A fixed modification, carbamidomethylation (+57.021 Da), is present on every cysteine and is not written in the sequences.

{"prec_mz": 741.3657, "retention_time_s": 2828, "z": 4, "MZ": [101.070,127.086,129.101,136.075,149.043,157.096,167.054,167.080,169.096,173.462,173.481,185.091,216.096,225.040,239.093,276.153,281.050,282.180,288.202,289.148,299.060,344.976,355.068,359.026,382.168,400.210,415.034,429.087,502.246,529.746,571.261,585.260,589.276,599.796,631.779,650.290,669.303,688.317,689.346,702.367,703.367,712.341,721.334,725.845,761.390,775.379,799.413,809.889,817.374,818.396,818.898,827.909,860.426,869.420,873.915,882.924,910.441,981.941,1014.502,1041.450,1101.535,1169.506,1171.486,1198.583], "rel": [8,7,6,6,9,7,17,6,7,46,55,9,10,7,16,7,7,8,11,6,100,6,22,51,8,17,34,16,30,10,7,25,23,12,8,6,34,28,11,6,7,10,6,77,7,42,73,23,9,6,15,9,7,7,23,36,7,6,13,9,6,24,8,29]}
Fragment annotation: [(276.153, "y2 +EK"), (502.246, "y4 +PE"), (589.276, "y5 +S"), (702.367, "y6 +L"), (799.413, "y7 +P"), (400.210, "y7^2+"), (1014.502, "y9 +SQ"), (1101.535, "y10 +S"), (1198.583, "y11 +P"), (599.796, "y11^2+"), (1041.450, "b9"), (1169.506, "b10 +Q"), (585.260, "b10^2+"), (669.303, "b12^2+ +PA"), (725.845, "b13^2+ +L"), (775.379, "b14^2+ +V"), (818.898, "b15^2+ +S"), (882.924, "b16^2+ +Q"), (129.101, "y1-H2O"), (910.441, "y8-NH3"), (809.889, "b15-H2O^2+"), (873.915, "b16-H2O^2+"), (157.096, "PS-CO internal"), (167.080, "PS-H2O internal"), (169.096, "PA internal"), (185.091, "PS internal"), (216.096, "SQ internal"), (282.180, "PAL internal"), (101.070, "imm Q")]
Candidates, best first:
1. TDRTDEVSHQPALVSQPSSQPLSPEEK | 98%
Modified residues: none
Monoisotopic mass: 2961.4316 Da
Error: +0.7 ppm
Share of listed intensity explained: 51%
Bond coverage: 14 of 26
Neutral mass: 2961.434 Da

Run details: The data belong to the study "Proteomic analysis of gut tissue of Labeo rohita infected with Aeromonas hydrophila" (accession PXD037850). The biological material was derived from Labeo rohita. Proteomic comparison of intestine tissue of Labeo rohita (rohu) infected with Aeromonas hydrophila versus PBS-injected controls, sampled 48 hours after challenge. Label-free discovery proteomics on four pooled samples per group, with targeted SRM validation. Experimental condition: material: intestine tissue; treatment: vehicle (PBS injection); time: 48 hours post infection. Protein cleavage by trypsin. MS instrument: Orbitrap Fusion | fragmentation: HCD.